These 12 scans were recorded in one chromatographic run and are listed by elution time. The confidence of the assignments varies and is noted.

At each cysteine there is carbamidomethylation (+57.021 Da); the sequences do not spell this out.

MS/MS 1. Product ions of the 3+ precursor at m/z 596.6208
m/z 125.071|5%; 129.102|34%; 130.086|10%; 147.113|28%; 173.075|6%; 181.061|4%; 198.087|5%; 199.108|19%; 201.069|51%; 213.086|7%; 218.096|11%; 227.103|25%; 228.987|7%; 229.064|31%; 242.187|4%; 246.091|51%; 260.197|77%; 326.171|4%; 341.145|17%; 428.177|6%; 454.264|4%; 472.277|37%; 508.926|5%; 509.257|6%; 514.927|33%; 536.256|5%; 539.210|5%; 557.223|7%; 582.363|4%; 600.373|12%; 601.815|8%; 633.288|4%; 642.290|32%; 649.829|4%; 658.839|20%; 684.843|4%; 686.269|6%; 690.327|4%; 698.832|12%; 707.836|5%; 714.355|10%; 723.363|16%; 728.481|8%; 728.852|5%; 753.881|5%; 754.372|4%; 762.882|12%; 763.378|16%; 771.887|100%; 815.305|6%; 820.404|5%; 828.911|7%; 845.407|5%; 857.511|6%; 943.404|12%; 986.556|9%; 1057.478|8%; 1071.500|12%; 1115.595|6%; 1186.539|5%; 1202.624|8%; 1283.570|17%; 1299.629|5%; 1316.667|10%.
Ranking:
1) MNPENSEEEKKPDIK (almost certain)
PTMs: none | Measured neutral mass: 1786.841 Da | Order taken from the database: E9-K10, P12-D13
Ions assigned: 771.887 is y_13²⁺ | 260.197 is y_2 | 246.091 is b_2 | 472.277 is y_4 | 129.102 is y_1-H2O | 514.927 is y_13³⁺ | 229.064 is b_2-NH3 | 147.113 is y_1 | 227.103 is int. PE | 658.839 is y_11²⁺ | 199.108 is int. PE-CO | 341.145 is int. NPE | 723.363 is y_12²⁺ | 763.378 is y_13-NH3²⁺ | 762.882 is y_13-H2O²⁺ | 600.373 is y_5 | 218.096 is a_2 | 714.355 is y_12-H2O²⁺ | 130.086 is y_1-NH3 | 1316.667 is y_11 | 986.556 is y_8 | 1202.624 is y_10 | 601.815 is y_10²⁺ | 213.086 is int. PD | 828.911 is y_14²⁺ | 557.223 is int. PENSE | 1115.595 is y_9 | 428.177 is int. PENS | 857.511 is y_7 | 454.264 is y_4-H2O | 242.187 is y_2-H2O | 649.829 is y_11-H2O²⁺ | 326.171 is int. PDI | 582.363 is y_5-H2O

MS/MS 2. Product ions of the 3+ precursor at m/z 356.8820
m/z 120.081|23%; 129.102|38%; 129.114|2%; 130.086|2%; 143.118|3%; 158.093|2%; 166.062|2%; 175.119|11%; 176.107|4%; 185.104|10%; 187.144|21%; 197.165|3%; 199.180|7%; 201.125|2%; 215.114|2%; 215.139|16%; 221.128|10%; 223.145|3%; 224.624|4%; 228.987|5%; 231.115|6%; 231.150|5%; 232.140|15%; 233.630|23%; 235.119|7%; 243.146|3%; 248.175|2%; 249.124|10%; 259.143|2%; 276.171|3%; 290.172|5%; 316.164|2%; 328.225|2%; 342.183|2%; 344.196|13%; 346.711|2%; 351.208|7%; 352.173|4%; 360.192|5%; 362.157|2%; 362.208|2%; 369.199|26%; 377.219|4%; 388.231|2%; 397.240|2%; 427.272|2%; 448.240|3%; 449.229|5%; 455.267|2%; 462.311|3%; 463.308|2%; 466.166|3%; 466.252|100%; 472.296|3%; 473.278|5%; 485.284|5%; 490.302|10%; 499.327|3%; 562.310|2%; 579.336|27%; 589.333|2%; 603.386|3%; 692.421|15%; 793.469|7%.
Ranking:
1) KFTLLPHGR (almost certain)
PTMs: none | Measured neutral mass: 1067.624 Da | Order taken from the database: K1-F2
Ions assigned: 466.252 is y_4 | 579.336 is y_5 | 369.199 is y_3 | 233.630 is y_4²⁺ | 120.081 is F immonium | 187.144 is int. TL-CO | 215.139 is int. TL | 232.140 is y_2 | 692.421 is y_6 | 344.196 is int. FTL-H2O | 175.119 is y_1 | 249.124 is int. FT | 490.302 is b_4 | 185.104 is y_3²⁺ | 221.128 is int. FT-CO | 235.119 is int. PH | 351.208 is p-NH3³⁺ | 793.469 is y_7 | 231.115 is int. FT-H2O | 473.278 is b_4-NH3 | 360.192 is b_3-NH3 | 449.229 is y_4-NH3 | 290.172 is y_5²⁺ | 352.173 is y_3-NH3 | 377.219 is b_3 | 472.296 is b_4-H2O | 462.311 is a_4 | 603.386 is b_5 | 448.240 is y_4-H2O | 276.171 is b_2 | 362.208 is int. FTL | 215.114 is y_2-NH3 | 346.711 is y_6²⁺ | 562.310 is y_5-NH3 | 129.114 is R immonium | 328.225 is int. TLL | 388.231 is y_7-H2O²⁺ | 248.175 is a_2 | 397.240 is y_7²⁺ | 259.143 is b_2-NH3 | 158.093 is y_1-NH3

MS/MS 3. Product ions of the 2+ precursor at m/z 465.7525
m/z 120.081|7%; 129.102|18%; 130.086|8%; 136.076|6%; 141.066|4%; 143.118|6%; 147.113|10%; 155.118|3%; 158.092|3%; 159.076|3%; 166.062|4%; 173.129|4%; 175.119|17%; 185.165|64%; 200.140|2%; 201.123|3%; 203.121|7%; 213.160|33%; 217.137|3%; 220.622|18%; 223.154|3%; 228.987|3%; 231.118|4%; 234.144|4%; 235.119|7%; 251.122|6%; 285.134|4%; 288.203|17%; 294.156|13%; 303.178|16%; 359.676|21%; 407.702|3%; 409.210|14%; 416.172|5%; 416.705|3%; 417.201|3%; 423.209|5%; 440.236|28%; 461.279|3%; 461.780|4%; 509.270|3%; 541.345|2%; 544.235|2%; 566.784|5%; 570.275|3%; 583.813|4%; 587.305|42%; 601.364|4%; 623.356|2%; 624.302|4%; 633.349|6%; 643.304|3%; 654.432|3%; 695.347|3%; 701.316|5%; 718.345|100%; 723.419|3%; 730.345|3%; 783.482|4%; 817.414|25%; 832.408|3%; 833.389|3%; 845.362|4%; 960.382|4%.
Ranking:
1) IVMFHGAR (almost certain)
PTMs: none | Measured neutral mass: 929.490 Da | Order taken from the database: G6-A7
Ions assigned: 718.345 is y_6 | 185.165 is a_2 | 587.305 is y_5 | 213.160 is b_2 | 440.236 is y_4 | 817.414 is y_7 | 359.676 is y_6²⁺ | 220.622 is y_4²⁺ | 175.119 is y_1 | 303.178 is y_3 | 409.210 is y_7²⁺ | 294.156 is y_5²⁺ | 120.081 is F immonium | 203.121 is int. VM-CO | 416.172 is int. MFH | 701.316 is y_6-NH3 | 423.209 is y_4-NH3 | 231.118 is int. VM | 285.134 is int. FH | 158.092 is y_1-NH3 | 570.275 is y_5-NH3

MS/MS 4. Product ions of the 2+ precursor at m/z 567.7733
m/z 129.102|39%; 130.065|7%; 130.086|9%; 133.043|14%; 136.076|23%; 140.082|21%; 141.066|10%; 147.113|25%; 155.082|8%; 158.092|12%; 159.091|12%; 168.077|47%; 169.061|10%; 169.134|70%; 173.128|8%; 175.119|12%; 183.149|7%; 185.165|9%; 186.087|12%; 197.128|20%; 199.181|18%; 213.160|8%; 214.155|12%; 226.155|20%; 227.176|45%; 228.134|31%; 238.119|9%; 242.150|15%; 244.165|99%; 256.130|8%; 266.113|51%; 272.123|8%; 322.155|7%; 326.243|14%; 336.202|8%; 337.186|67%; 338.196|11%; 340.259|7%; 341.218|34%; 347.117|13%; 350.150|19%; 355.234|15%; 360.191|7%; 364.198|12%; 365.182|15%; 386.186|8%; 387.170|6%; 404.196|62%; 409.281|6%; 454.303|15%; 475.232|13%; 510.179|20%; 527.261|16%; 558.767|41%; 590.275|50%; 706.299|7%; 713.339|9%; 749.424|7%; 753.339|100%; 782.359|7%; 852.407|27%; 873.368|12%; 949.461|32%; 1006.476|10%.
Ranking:
1) QGPVYWCPK (almost certain)
PTMs: only the fixed ones | Measured neutral mass: 1133.532 Da | Order taken from the database: none
Ions assigned: 753.339 is y_5 | 244.165 is y_2 | 169.134 is int. PV-CO | 404.196 is y_3 | 266.113 is b_3-NH3 | 590.275 is y_4 | 168.077 is b_2-H2O | 558.767 is p-H2O²⁺ | 129.102 is y_1-H2O | 949.461 is y_7 | 852.407 is y_6 | 147.113 is y_1 | 136.076 is Y immonium | 197.128 is int. PV | 510.179 is int. YWC | 226.155 is y_2-H2O | 350.150 is int. YW | 527.261 is b_5-H2O | 365.182 is b_4-NH3 | 133.043 is C(cam) immonium | 475.232 is y_7²⁺ | 347.117 is int. WC | 158.092 is a_2 | 186.087 is b_2 | 873.368 is b_7-H2O | 364.198 is b_4-H2O | 159.091 is W immonium | 169.061 is b_2-NH3 | 1006.476 is y_8 | 130.086 is y_1-NH3 | 713.339 is b_6-H2O | 155.082 is int. GP | 386.186 is y_3-H2O | 322.155 is int. YW-CO | 360.191 is int. PVY | 706.299 is int. PVYWC | 387.170 is y_3-NH3

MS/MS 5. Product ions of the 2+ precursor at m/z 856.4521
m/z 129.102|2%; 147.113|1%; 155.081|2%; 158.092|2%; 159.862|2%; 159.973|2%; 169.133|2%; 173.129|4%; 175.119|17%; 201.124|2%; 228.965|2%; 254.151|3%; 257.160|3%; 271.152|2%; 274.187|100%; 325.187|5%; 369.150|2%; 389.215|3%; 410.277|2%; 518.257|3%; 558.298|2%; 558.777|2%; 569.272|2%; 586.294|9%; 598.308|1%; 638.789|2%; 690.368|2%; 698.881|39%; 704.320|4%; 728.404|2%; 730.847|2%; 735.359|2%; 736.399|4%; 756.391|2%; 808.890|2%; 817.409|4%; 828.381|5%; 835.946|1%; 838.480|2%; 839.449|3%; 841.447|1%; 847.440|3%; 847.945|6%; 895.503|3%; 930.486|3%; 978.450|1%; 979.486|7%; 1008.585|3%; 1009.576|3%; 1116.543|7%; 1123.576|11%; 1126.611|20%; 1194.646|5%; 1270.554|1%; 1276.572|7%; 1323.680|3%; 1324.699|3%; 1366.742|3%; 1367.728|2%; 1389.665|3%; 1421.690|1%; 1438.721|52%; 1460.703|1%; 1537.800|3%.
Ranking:
1) SLDNRPVIIGEEDVR (almost certain)
PTMs: none | Measured neutral mass: 1710.890 Da | Order taken from the database: S1-L2, N4-R5, P6-V7, G10-E11
Ions assigned: 274.187 is y_2 | 1438.721 is b_13 | 698.881 is y_12²⁺ | 1126.611 is y_10 | 175.119 is y_1 | 586.294 is b_5 | 847.945 is p-NH3²⁺ | 1194.646 is b_11 | 173.129 is a_2 | 704.320 is y_6 | 817.409 is y_7 | 1008.585 is b_9 | 389.215 is y_3 | 257.160 is y_2-NH3 | 518.257 is y_4 | 1323.680 is b_12 | 895.503 is b_8 | 930.486 is y_8 | 1537.800 is b_14 | 847.440 is p-H2O²⁺ | 158.092 is y_1-NH3 | 756.391 is y_13²⁺ | 690.368 is y_12-NH3²⁺ | 201.124 is b_2 | 569.272 is b_5-NH3 | 558.298 is a_5 | 271.152 is int. NR | 1421.690 is b_13-NH3

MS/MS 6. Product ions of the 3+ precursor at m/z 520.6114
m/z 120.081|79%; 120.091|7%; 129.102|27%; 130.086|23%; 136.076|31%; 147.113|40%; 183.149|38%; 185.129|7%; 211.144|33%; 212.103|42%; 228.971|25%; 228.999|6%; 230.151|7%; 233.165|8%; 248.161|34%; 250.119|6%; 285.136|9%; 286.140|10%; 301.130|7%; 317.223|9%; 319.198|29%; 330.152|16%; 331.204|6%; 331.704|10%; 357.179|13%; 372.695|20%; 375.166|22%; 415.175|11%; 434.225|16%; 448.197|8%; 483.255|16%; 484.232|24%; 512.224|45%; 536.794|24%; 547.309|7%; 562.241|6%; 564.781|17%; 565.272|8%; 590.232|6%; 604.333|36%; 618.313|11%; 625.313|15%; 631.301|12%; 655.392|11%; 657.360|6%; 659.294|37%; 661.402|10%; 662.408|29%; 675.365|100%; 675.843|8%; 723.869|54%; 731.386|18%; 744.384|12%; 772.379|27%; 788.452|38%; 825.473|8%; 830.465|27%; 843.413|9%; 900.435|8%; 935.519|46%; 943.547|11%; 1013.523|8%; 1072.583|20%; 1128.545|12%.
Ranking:
1) IPNYHFIAGLDATK (almost certain)
PTMs: none | Measured neutral mass: 1558.812 Da | Order taken from the database: N3-Y4
Ions assigned: 675.365 is y_7 | 120.081 is F immonium | 723.869 is y_13²⁺ | 935.519 is y_9 | 512.224 is int. PNYH | 212.103 is int. PN | 147.113 is y_1 | 183.149 is a_2 | 788.452 is y_8 | 659.294 is int. PNYHF | 604.333 is y_6 | 248.161 is y_2 | 211.144 is b_2 | 136.076 is Y immonium | 319.198 is y_3 | 129.102 is y_1-H2O | 772.379 is b_6 | 536.794 is y_10²⁺ | 130.086 is y_1-NH3 | 375.166 is int. PNY | 1072.583 is y_10 | 434.225 is y_4 | 625.313 is b_5 | 357.179 is int. AGLD | 744.384 is a_6 | 415.175 is int. NYH | 286.140 is int. GLD | 285.136 is int. HF | 1013.523 is b_9 | 448.197 is int. YHF | 301.130 is int. YH | 185.129 is int. IA | 547.309 is y_5 | 230.151 is y_2-H2O | 562.241 is int. NYHF | 657.360 is y_7-H2O

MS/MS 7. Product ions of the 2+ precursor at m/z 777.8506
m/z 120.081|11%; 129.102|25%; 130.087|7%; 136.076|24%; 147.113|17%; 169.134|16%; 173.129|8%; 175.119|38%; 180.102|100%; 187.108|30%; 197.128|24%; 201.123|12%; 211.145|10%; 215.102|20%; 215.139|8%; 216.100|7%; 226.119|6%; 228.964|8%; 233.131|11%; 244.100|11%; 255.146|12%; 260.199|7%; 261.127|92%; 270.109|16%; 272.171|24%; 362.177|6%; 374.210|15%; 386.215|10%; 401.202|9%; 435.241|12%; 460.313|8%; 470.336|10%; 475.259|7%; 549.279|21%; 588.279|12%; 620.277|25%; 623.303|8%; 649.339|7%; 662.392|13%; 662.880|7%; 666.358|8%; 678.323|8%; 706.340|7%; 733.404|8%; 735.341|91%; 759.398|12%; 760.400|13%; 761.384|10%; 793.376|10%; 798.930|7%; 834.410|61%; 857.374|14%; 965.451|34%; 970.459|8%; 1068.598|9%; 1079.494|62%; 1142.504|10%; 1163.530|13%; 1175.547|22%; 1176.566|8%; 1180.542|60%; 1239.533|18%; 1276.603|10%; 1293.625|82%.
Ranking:
1) DVTPGDISM(ox)GMPYR (highly likely)
PTMs: oxidation on M9 | Measured neutral mass: 1553.687 Da | Order taken from the database: D1-V2, G5-D6, S8-M9, G10-M11, P12-Y13
Ions assigned: 175.119 is y_1 | 187.108 is a_2 | 620.277 is y_11²⁺ | 136.076 is Y immonium | 215.102 is b_2 | 1239.533 is y_11 | 857.374 is y_7 | 435.241 is y_3 | 793.376 is y_7-CH4SO | 1276.603 is y_12-CH4SO | 1142.504 is y_10 | 970.459 is y_8 | 623.303 is y_5 | 706.340 is y_6-CH4SO

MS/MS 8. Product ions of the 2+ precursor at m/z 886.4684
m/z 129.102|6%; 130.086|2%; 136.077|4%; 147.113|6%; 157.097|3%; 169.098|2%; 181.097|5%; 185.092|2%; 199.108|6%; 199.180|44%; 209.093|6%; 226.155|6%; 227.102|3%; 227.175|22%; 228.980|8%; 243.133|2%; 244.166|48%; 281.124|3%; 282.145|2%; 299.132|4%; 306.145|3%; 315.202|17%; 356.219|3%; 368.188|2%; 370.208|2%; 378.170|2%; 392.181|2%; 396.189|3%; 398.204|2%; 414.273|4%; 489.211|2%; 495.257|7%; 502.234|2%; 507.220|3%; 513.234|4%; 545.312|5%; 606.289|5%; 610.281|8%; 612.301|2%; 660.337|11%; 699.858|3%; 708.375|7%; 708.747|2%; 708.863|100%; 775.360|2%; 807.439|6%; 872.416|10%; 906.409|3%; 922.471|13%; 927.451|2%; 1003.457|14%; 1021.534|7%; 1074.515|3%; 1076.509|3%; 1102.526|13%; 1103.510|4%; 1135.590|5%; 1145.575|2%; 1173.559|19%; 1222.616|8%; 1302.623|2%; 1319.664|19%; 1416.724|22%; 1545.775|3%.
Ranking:
1) LIEPPSNVDVYMVAPK (almost certain)
PTMs: none | Measured neutral mass: 1770.922 Da | Order taken from the database: none
Ions assigned: 708.863 is y_13²⁺ | 244.166 is y_2 | 199.180 is a_2 | 1416.724 is y_13 | 227.175 is b_2 | 1319.664 is y_12 | 315.202 is y_3 | 922.471 is y_8 | 660.337 is y_12²⁺ | 1222.616 is y_11 | 610.281 is int. PPSNVD | 1021.534 is y_9 | 708.375 is y_6 | 495.257 is int. PPSNV | 147.113 is y_1 | 226.155 is y_2-H2O | 129.102 is y_1-H2O | 199.108 is int. EP-CO | 209.093 is int. EP-H2O | 807.439 is y_7 | 545.312 is y_5 | 1135.590 is y_10 | 136.077 is Y immonium | 414.273 is y_4 | 513.234 is int. PSNVD | 396.189 is int. PPSN | 157.097 is int. PS-CO | 1545.775 is y_14 | 227.102 is int. EP | 356.219 is b_3 | 699.858 is y_13-H2O²⁺ | 185.092 is int. PS | 282.145 is int. PPS | 130.086 is y_1-NH3 | 243.133 is int. IE | 398.204 is int. PSNV | 612.301 is int. PSNVDV | 169.098 is int. AP

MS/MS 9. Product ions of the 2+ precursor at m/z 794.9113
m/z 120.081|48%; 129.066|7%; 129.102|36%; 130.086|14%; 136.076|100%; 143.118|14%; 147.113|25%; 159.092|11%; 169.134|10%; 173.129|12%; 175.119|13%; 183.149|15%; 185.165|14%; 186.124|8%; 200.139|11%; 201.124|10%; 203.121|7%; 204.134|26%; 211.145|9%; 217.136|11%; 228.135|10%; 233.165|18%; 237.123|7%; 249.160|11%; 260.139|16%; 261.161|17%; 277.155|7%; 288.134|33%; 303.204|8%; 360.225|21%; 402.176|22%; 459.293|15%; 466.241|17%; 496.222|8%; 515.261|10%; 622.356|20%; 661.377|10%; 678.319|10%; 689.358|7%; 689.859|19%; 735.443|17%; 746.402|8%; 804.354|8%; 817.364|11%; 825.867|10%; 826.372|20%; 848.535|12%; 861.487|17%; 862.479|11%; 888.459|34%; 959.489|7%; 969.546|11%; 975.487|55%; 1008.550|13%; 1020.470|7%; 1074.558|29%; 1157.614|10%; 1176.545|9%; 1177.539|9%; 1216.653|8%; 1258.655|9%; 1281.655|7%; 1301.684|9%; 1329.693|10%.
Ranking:
1) TWNLVSPLPDAYGR (almost certain)
PTMs: none | Measured neutral mass: 1587.808 Da | Order taken from the database: T1-W2, P7-L8, A11-G13
Ions assigned: 136.076 is Y immonium | 975.487 is y_9 | 888.459 is y_8 | 288.134 is b_2 | 1074.558 is y_10 | 402.176 is b_3 | 466.241 is y_4 | 260.139 is a_2 | 1008.550 is b_9 | 175.119 is y_1 | 159.092 is W immonium | 678.319 is y_6 | 515.261 is b_4 | 1301.684 is y_12

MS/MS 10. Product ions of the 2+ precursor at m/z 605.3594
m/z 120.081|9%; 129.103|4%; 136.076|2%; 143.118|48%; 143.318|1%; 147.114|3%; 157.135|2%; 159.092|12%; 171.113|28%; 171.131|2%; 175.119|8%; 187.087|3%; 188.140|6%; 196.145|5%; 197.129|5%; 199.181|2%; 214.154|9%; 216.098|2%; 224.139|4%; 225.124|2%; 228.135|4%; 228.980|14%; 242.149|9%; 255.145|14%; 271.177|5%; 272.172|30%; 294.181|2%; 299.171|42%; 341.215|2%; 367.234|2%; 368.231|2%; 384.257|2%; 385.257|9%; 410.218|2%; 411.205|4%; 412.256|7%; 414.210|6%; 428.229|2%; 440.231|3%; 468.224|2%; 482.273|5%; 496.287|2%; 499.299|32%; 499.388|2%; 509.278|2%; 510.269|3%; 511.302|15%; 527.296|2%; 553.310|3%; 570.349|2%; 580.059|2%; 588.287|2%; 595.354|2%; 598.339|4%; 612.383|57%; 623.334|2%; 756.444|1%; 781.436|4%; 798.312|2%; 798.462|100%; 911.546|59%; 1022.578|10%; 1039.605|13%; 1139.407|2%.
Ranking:
1) GLQLWINLPR (almost certain)
PTMs: none | Measured neutral mass: 1208.704 Da | Order taken from the database: G1-L2
Ions assigned: 798.462 is y_6 | 911.546 is y_7 | 612.383 is y_5 | 143.118 is a_2 | 299.171 is b_3 | 499.299 is y_4 | 272.172 is y_2 | 171.113 is b_2 | 255.145 is y_2-NH3 | 1039.605 is y_8 | 159.092 is W immonium | 1022.578 is y_8-NH3 | 242.149 is int. LQ | 214.154 is int. LQ-CO | 385.257 is y_3 | 175.119 is y_1 | 412.256 is b_4 | 482.273 is y_4-NH3 | 271.177 is a_3 | 781.436 is y_6-NH3 | 228.135 is int. IN | 598.339 is b_5 | 527.296 is int. LWIN | 428.229 is int. QLW | 595.354 is y_5-NH3 | 368.231 is y_3-NH3 | 384.257 is a_4

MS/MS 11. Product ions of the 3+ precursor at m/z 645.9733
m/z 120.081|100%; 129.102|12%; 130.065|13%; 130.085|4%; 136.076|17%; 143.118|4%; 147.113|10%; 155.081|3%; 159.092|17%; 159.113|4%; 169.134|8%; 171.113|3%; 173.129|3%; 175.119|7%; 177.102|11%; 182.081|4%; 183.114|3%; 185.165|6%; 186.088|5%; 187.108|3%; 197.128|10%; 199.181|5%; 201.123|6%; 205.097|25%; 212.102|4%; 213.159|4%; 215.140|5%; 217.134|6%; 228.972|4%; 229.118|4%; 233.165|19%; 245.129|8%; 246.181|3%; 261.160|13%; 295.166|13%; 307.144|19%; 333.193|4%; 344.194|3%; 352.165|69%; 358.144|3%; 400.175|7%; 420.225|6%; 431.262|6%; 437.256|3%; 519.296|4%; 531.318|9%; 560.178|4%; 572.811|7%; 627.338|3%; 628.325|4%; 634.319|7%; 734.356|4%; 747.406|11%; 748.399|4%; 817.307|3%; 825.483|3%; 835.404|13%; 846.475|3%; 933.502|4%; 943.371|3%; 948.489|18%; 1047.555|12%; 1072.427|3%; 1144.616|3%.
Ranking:
1) DFHCVTGWSVLDVSWK (almost certain)
PTMs: only the fixed ones | Measured neutral mass: 1934.898 Da | Order taken from the database: D1-W8
Ions assigned: 120.081 is F immonium | 159.092 is W immonium | 129.102 is y_1-H2O | 747.406 is y_6 | 147.113 is y_1 | 634.319 is y_5 | 420.225 is y_3 | 933.502 is y_8 | 519.296 is y_4 | 130.085 is y_1-NH3 | 333.193 is y_2 | 846.475 is y_7 | 1072.427 is b_9-H2O

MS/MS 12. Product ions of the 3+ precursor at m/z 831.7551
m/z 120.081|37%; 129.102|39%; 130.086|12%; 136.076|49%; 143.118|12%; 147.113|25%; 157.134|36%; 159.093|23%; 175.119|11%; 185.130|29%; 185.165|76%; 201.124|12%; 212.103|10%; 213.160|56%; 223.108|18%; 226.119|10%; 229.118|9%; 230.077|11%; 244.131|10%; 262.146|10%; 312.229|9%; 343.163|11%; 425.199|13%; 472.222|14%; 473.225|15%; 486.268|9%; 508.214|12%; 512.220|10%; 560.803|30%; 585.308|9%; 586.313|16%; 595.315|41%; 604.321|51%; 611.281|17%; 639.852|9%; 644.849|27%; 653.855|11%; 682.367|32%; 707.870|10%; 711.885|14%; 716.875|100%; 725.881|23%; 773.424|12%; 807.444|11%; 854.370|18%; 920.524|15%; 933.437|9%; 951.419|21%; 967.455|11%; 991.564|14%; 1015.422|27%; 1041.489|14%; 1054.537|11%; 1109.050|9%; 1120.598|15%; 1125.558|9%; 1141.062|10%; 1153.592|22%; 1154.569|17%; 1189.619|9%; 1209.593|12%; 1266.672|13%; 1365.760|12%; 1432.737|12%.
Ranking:
1) VIVFNLSGHGLLDLPNYESMM(ox)K (about even)
2) VIVFNLSGHGLLDLPNYESM(ox)MK (about even)
Measured neutral mass: 2492.243 Da
Ions assigned under the best match: 185.165 is a_2 | 213.160 is b_2 | 136.076 is Y immonium | 129.102 is y_1-H2O | 120.081 is F immonium | 560.803 is b_11-NH3²⁺ | 1015.422 is y_8 | 147.113 is y_1 | 854.370 is y_7-CH4SO | 1365.760 is b_13 | 130.086 is y_1-NH3 | 508.214 is y_8²⁺ | 1141.062 is y_20²⁺ | 512.220 is y_4 | 1109.050 is y_20-CH4SO²⁺ | 312.229 is b_3

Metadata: Experimental condition: organism: Metallosphaera javensis; material: whole cells; treatment: none (host monoculture). Protease for the digest: trypsin. Fragmentation by HCD; spectra measured on Orbitrap Exploris 480.